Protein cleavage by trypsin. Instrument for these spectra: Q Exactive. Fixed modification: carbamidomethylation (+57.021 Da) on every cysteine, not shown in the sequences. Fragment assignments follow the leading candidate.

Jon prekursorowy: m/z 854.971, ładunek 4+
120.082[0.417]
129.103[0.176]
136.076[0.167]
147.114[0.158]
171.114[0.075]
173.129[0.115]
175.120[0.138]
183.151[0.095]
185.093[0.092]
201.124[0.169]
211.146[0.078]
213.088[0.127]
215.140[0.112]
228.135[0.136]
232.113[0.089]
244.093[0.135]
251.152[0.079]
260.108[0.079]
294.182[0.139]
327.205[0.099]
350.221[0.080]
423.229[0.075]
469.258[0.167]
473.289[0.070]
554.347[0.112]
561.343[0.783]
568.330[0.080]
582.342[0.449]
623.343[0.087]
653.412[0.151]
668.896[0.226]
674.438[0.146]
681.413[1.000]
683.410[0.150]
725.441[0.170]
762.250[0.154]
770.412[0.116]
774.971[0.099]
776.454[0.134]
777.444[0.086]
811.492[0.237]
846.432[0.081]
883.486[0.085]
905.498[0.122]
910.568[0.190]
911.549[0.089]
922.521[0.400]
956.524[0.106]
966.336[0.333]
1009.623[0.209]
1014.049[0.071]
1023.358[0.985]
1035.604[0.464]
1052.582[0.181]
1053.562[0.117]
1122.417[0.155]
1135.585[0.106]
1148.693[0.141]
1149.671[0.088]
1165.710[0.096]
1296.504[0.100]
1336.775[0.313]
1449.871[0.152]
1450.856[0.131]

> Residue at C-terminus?
Lysine, symbol K.

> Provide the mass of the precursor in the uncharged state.
3415.855 Da, the result of (m/z minus 1.00728) times 4.

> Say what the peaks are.
147.114 = y(1) +K | 294.182 = y(2) +F | 561.343 = y(5) +PGL | 674.438 = y(6) +L | 811.492 = y(7) +H | 910.568 = y(8) +V | 1009.623 = y(9) +V | 1165.710 = y(11) +GV | 1336.775 = y(13) +GN | 668.896 = y(13)^2 | 1449.871 = y(14) +I | 725.441 = y(14)^2 | 774.971 = y(15)^2 +V | 905.498 = y(17)^2 +TC | 469.258 = b(4) | 582.342 = b(5) +L | 681.413 = b(6) +V | 922.521 = b(9) +PSG | 1035.604 = b(10) +I | 1148.693 = b(11) +L | 129.103 = y(1)-H2O | 846.432 = b(16)-NH3^2 | 554.347 = a(5) | 171.114 = internal GI | 183.151 = internal LP-CO | 185.093 = internal PS | 211.146 = internal LP | 228.135 = internal LN | 232.113 = internal CV-CO | 244.093 = internal NE | 251.152 = internal LH | 260.108 = internal CV | 350.221 = internal HLV | 120.082 = Imm-F

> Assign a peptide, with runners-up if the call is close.
  FALHLVPSGILNEDTTCVIGNGVVVHLPGLFK | 99%

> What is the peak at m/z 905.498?
The m/z 905.498 peak is y(17)^2, meaning the last 17 residues (TCVIGNGVVVHLPGLFK), charge 2+.

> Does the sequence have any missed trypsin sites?
No.

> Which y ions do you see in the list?
y1, y2, y5, y6, y7, y8, y9, y11, y13, y14, y15 and y17.